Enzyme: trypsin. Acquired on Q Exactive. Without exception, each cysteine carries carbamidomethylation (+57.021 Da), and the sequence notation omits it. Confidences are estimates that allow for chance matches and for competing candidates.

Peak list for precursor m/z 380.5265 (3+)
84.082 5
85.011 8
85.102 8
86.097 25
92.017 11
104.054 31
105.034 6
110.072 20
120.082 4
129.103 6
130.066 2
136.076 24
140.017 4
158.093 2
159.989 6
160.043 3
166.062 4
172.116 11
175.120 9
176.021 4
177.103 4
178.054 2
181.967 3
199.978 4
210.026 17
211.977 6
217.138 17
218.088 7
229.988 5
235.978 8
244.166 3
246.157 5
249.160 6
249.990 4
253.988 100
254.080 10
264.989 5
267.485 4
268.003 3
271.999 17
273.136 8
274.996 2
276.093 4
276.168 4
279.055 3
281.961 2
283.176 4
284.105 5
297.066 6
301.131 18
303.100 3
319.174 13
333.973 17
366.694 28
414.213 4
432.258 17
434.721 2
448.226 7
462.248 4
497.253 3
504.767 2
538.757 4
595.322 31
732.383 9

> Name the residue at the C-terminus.
The residue is arginine (R).

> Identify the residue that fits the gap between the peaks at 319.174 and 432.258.
The spacing comes out at 113.084. That corresponds to leucine or isoleucine (L/I), residue mass 113.084.

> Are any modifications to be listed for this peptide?
Nope.

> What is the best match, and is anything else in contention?
- MIYHYLGSR 99%

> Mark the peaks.
104.054 immonium M
595.322 y5
366.694 y6^2
86.097 immonium L/I
136.076 immonium Y
110.072 immonium H
217.138 a2
432.258 y4
319.174 y3
175.120 y1
732.383 y6
448.226 y7^2
414.213 int(IYH)
504.767 y8^2
158.093 y1-NH3